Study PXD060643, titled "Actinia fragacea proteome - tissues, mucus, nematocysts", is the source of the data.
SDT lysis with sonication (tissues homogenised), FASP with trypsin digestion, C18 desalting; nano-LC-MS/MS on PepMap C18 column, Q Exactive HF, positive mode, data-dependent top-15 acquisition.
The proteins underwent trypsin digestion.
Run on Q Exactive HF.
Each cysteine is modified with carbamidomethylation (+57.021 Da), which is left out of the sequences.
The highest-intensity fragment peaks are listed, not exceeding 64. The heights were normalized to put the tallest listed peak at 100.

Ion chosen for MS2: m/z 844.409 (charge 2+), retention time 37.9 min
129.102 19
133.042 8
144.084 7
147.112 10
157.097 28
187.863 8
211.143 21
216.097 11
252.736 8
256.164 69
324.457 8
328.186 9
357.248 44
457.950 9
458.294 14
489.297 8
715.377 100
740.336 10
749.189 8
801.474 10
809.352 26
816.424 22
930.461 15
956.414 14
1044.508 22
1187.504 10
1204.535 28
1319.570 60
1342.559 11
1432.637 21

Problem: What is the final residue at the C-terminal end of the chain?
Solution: The residue is lysine (K).

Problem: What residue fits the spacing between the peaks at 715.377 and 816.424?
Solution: Difference 101.047, in line with threonine (T) (residue mass 101.048).

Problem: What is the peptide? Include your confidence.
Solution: GVVLDCNNTPCTPIK (0.99)

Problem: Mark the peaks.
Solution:
a2: 129.102
C(cam) immonium: 133.042
y1: 147.112
b2: 157.097
int. PI: 211.143
int. NT: 216.097
b3: 256.164
int. VLD: 328.186
y3: 357.248
y4: 458.294
y6: 715.377
b7-H2O: 740.336
y7: 816.424
y8: 930.461
b9-NH3: 956.414
y9: 1044.508
y10-NH3: 1187.504
y10: 1204.535
y11: 1319.570
y12: 1432.637

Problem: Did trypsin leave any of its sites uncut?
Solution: Zero.

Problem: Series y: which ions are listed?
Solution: y1, y3, y4, y6, y7, y8, y9, y10, y11 and y12.